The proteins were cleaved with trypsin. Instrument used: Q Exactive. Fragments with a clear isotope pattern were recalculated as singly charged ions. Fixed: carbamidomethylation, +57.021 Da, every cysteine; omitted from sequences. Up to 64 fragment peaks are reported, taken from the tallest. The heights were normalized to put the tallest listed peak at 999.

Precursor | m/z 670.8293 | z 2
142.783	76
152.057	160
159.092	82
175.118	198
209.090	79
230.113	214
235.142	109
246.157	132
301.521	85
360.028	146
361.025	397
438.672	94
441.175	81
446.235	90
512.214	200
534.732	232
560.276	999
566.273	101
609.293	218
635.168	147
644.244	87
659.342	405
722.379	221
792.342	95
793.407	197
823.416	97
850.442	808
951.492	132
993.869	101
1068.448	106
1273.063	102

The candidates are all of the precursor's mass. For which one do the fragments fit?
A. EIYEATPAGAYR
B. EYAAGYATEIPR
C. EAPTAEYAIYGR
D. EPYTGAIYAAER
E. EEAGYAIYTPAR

The answer is EPYTGAIYAAER, option D. Matched b and y ions by option: 1 for A, 1 for B, 1 for C, 7 for D and 2 for E.

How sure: 0.99
Fragment annotation: y(1) = 175.118; y(4) = 446.235; y(5) = 609.293; y(6) = 722.379; y(7) = 793.407; y(8) = 850.442; y(9) = 951.492; b(2)-H2O = 209.090; int(TGA) = 230.113